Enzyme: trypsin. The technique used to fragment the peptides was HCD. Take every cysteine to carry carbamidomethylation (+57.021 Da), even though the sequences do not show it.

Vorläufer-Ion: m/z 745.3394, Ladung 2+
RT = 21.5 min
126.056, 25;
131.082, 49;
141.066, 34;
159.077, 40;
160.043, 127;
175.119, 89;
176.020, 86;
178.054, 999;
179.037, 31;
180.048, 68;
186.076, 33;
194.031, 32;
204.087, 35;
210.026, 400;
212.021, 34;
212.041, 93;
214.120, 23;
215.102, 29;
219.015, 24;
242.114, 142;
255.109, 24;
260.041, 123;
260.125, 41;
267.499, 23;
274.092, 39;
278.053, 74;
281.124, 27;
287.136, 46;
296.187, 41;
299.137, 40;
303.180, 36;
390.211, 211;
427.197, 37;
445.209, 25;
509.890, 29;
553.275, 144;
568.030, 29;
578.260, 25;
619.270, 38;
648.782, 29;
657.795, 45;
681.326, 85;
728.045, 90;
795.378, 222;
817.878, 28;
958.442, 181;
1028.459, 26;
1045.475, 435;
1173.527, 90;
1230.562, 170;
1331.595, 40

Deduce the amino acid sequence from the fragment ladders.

Since the precursor at m/z 745.3394 has charge 2+, its neutral mass is 1488.664 Da.

The y ladder begins at 19.018 (water plus a proton) and is read from the C-terminus:
y1 175.119: +156.101 = R
y2 303.180: +128.061 = Q
y3 390.211: +87.031 = S
y4 553.275: +163.064 = Y
y5 681.326: +128.051 = Q
y6 795.378: +114.052 = N
y7 958.442: +163.064 = Y
y8 1045.475: +87.033 = S
y9 1173.527: +128.052 = Q
y10 1230.562: +57.035 = G
y11 1331.595: +101.033 = T
Interval from the last y ion to the full peptide (MH+): 158.08 = a gap (could be A + S, or G + T, in either order)

b ions in order from the N-terminus, measured from a proton (1.007):
b2 159.077: +158.070 = a gap (could be A + S, or G + T, in either order)
b3 260.125: +101.048 = T
b5 445.209: +185.084 = a gap (could be A + N, or G + Q, in either order)

So far the sequence reads (158.070 Da)TGQSYNQYSQR, with masses in place of the unread parts.

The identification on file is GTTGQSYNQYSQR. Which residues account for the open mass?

158.070 Da is GT, whose residues add up to 158.069.
Total: 1488.659 Da calculated, 1488.664 Da from the precursor.

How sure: very strong
Fragment ions: 131.082 [a2]; 141.066 [b2-H2O]; 159.077 [b2]; 175.119 [y1]; 242.114 [b3-H2O]; 260.125 [b3]; 287.136 [int(TGQ)]; 299.137 [b4-H2O]; 303.180 [y2]; 390.211 [y3]; 427.197 [b5-H2O]; 445.209 [b5]; 553.275 [y4]; 578.260 [y9-H2O^2]; 657.795 [y11-NH3^2]; 681.326 [y5]; 795.378 [y6]; 958.442 [y7]; 1028.459 [y8-NH3]; 1045.475 [y8]; 1173.527 [y9]; 1230.562 [y10]; 1331.595 [y11]